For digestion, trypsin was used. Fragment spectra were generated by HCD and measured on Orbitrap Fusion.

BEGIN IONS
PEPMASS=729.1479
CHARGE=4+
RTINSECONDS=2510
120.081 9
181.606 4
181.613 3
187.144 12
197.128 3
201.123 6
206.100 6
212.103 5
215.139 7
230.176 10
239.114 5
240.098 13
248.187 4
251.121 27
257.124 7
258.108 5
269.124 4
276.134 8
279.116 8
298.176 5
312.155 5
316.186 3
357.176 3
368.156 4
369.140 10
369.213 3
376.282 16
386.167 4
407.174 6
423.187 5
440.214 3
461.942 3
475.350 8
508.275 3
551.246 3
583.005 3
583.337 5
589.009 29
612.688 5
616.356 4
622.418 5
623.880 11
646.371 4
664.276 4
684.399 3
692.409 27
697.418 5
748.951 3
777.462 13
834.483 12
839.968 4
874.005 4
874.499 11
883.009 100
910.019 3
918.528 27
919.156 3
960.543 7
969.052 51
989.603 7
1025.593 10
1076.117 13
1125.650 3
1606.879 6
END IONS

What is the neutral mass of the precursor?
2912.562 Da, where the mass equals 4 times (m/z − 1.00728).

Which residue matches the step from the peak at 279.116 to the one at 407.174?
Taking the difference yields 128.058, in agreement with glutamine (Q), residue mass 128.059.

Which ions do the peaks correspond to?
imm. F 120.081, TI-CO internal 187.144, TI-H2O internal 197.128, VT internal 201.123, PN internal 212.103, TI internal 215.139, HT internal 239.114, QE-H2O internal 240.098, a2+ 251.121, QQ internal 257.124, QE internal 258.108, PNG internal 269.124, FQ internal 276.134, b2+ 279.116, TIT-H2O internal 298.176, TIT internal 316.186, QEV internal 357.176, QQE-H2O internal 368.156, QQE internal 386.167, b3+ 407.174, y10+++ 461.942, y2+ 475.350, y14+++ 589.009, y15+++ 612.688, y3+ 622.418, y9++ 623.880, y16+++ 646.371, b5+ 664.276, y10++ 692.409, y11++ 748.951, y12++ 777.462, y13++ 834.483, y14-H2O++ 874.005, y14-NH3++ 874.499, y14++ 883.009, y15-NH3++ 910.019, y15++ 918.528, y16-NH3++ 960.543, y16++ 969.052, y7+ 989.603, y17++ 1025.593, y18++ 1076.117, y19++ 1125.650

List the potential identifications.
  MFQQEVTITAPNGLHTRPAAQFVK[+229.1629], 99%

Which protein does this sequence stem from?
Phosphocarrier protein HPr (ptsH, P0AA06), residues 1 to 24.

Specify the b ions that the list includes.
b2, b3 and b5.